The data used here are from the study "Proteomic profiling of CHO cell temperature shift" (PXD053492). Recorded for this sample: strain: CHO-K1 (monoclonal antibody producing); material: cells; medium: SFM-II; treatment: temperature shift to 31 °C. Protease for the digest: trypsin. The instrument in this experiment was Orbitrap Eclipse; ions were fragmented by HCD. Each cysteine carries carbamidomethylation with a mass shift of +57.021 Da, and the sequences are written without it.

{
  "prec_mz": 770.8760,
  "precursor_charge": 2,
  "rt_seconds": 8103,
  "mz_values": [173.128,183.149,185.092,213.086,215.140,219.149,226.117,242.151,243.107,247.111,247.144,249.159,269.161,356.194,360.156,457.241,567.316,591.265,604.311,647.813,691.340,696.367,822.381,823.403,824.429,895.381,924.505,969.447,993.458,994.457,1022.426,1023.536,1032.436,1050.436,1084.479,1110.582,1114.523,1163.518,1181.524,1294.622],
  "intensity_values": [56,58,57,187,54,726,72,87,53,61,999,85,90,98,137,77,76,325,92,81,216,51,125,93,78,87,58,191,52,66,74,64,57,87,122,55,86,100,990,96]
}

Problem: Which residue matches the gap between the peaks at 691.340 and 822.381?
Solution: The separation is 131.041, consistent with methionine (M) at residue mass 131.040.

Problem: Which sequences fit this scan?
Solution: FVIPDFMSFTSHI
Confidence: very high
Other candidates: nothing close

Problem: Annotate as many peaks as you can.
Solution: 185.092 [int PD-CO] | 213.086 [int PD] | 219.149 [a2] | 247.144 [b2] | 269.161 [y2] | 356.194 [y3] | 360.156 [int PDF] | 457.241 [y4] | 591.265 [y10^2+] | 604.311 [y5] | 647.813 [y11^2+] | 691.340 [y6] | 822.381 [y7] | 969.447 [y8] | 1084.479 [y9] | 1163.518 [y10-H2O] | 1181.524 [y10] | 1294.622 [y11]

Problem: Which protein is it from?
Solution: glutaminase (A0A8C2M5K9), residues 221 to 233 (shared; other genes: 3).

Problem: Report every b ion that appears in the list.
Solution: b2.